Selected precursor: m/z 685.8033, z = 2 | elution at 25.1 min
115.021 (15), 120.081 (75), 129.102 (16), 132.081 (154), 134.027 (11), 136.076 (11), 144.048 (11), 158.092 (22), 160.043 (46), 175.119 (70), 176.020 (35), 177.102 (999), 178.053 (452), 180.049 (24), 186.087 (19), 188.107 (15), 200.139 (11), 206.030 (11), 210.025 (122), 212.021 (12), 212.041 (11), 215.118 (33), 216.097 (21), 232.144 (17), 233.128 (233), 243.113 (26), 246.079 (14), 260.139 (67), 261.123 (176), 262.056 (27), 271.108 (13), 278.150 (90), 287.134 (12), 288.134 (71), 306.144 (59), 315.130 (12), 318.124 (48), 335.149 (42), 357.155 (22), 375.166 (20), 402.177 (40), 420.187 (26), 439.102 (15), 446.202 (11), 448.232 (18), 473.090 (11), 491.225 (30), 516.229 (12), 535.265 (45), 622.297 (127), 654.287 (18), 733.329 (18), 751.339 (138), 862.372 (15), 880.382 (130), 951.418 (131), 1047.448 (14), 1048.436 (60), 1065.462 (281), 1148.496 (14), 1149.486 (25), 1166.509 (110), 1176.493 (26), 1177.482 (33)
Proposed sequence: (+57.02)-FTNAEESSIC(+57.02)R 80%
Observed mass: 1369.592 Da
Fragment matches: 120.081 is immonium F, 158.092 is y(1)-NH3, 175.119 is y(1), 177.102 is a(1), 186.087 is internal NA, 216.097 is internal TN, 278.150 is a(2), 287.134 is internal TNA, 288.134 is b(2)-H2O, 306.144 is b(2), 315.130 is internal NAE, 318.124 is y(2)-NH3, 335.149 is y(2), 402.177 is b(3)-H2O, 420.187 is b(3), 448.232 is y(3), 491.225 is b(4), 535.265 is y(4), 622.297 is y(5), 733.329 is y(6)-H2O, 751.339 is y(6), 862.372 is y(7)-H2O, 880.382 is y(7), 951.418 is y(8), 1047.448 is y(9)-H2O, 1048.436 is y(9)-NH3, 1065.462 is y(9), 1148.496 is y(10)-H2O, 1149.486 is y(10)-NH3, 1166.509 is y(10)

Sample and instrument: Taxon: Macrostomum lignano. Digest: trypsin. Acquisition: HCD on Q Exactive.